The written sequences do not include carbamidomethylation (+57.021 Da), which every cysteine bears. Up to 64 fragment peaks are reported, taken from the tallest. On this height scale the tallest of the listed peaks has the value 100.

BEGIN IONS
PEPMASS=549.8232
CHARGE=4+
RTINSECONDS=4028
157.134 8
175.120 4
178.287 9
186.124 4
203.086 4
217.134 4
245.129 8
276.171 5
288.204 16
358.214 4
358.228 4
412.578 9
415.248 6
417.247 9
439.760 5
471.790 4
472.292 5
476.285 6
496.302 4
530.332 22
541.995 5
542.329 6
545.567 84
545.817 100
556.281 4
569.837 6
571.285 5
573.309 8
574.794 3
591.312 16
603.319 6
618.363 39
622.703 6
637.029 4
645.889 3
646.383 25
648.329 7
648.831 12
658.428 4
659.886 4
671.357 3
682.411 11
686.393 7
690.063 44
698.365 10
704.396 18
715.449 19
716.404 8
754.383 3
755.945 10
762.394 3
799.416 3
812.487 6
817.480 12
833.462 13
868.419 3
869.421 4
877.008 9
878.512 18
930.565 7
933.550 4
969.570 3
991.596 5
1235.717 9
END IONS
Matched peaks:
- 175.120: y1
- 288.204: y2
- 417.247: y3
- 530.332: y4
- 658.428: y5
- 715.449: y6
- 358.228: y6²⁺
- 878.512: y7
- 439.760: y7²⁺
- 991.596: y8
- 496.302: y8²⁺
- 569.837: y9²⁺
- 1235.717: y10
- 618.363: y10²⁺
- 412.578: y10³⁺
- 682.411: y11²⁺
- 755.945: y12²⁺
- 812.487: y13²⁺
- 541.995: y13³⁺
- 877.008: y14²⁺
- 933.550: y15²⁺
- 622.703: y15³⁺
- 646.383: y16³⁺
- 690.063: y17³⁺
- 573.309: b5
- 686.393: b6
- 833.462: b7
- 659.886: b11²⁺
- 637.029: b16³⁺
- 556.281: b5-NH3
- 545.567: precursor-NH3⁴⁺
- 186.124: int. GK
- 203.086: int. MA
- 217.134: int. PF-CO
- 245.129: int. PF
- 276.171: int. FK
- 358.214: int. PFI
- 542.329: y13³⁺+i
- 545.817: precursor-NH3⁴⁺+i
Top candidate: KMALELFKPFIYGKLELR - very high, 99%
PTMs: none; Formula: C106H170N24O24S; Theoretical neutral mass: 2195.2541 Da; Precursor error: +4.4 ppm; Share of listed intensity explained: 76%; Backbone bonds with an ion: 17 of 17; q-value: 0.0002; Protein match: DNA-directed RNA polymerase subunit beta' (rpoC, P0A8T8); Position in protein: 371-388; Protein's organism: Escherichia coli; Order not shown by the fragments: none

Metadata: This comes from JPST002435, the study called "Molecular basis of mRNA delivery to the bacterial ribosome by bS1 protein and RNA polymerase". The sample analysed here came from Escherichia coli. Sample conditions: fraction: peptide SEC fraction 8. Peptides were produced with trypsin as the protease. Fragment spectra were generated by HCD and measured on Orbitrap Fusion Lumos.